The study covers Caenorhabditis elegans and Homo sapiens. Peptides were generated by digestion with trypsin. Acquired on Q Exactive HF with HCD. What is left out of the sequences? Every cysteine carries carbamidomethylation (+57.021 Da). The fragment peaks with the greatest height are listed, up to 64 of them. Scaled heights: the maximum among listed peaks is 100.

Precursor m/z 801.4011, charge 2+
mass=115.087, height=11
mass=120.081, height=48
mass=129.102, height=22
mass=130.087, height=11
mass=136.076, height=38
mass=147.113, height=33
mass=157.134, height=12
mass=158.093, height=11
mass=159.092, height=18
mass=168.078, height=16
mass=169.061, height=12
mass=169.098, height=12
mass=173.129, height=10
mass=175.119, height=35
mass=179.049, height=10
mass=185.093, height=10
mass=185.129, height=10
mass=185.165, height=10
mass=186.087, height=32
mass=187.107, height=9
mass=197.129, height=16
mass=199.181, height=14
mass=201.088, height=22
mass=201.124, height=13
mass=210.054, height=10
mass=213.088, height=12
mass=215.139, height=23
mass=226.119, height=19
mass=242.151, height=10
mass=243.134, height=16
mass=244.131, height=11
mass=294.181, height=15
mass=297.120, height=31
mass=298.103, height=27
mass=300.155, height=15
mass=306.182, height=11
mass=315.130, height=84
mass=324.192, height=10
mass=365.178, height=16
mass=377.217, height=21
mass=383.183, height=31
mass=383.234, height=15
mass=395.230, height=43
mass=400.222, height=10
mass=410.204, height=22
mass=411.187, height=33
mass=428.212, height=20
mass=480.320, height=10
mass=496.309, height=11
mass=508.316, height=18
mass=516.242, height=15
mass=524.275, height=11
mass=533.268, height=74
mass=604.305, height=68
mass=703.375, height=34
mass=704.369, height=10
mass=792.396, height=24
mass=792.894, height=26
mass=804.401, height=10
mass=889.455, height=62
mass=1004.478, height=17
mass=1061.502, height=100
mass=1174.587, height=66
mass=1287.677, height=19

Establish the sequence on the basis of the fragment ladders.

The precursor at m/z 801.4011, charge 2+, has a neutral mass of 1600.788 Da.

y series, C-terminal residue first, counted from water plus a proton (19.018):
y1 175.119: +156.101 = R
y(n) 533.268: +358.149 = an unassigned stretch
y(n) 604.305: +71.037 = A
y(n) 703.375: +99.070 = V
y(n) 889.455: +186.080 = W
y(n) 1004.478: +115.023 = D
y(n) 1061.502: +57.024 = G
y(n) 1174.587: +113.085 = L/I
y(n) 1287.677: +113.090 = L/I
End of the y ladder to MH+: 314.12 = maybe Q + W; order not shown

Take a proton (1.007) as the start and read the b series from the N-terminus:
b2 186.087: +185.080 = maybe A + N, or G + Q; order not shown
b3 315.130: +129.043 = E
b4 428.212: +113.082 = L/I

From these steps alone: (185.080 Da)ELLGDWVA(358.149 Da)R. L is written for L/I.

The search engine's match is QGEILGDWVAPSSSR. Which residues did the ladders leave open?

185.080: QG, 185.080 by calculation
358.149: PSSS, 358.149 by calculation
Whole peptide: calculated 1600.785 Da, measured 1600.788.

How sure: confident, 99%
Fragment annotation:
- y10+, 1061.502
- b3+, 315.130
- y5+, 533.268
- y6+, 604.305
- y11+, 1174.587
- y8+, 889.455
- y1+, 175.119
- y7+, 703.375
- b4-NH3+, 411.187
- b2+, 186.087
- b3-H2O+, 297.120
- b3-NH3+, 298.103
- prec-NH3++, 792.894
- prec-H2O++, 792.396
- internal-EI-CO, 215.139
- b4-H2O+, 410.204
- b4+, 428.212
- y12+, 1287.677
- imm. W, 159.092
- y9+, 1004.478
- b2-H2O+, 168.078
- internal-EI, 243.134
- y5-NH3+, 516.242
- internal-GEI, 300.155
- internal-AP, 169.098
- b2-NH3+, 169.061
- b5-NH3+, 524.275
- a2+, 158.093
- internal-PS, 185.093
- a4+, 400.222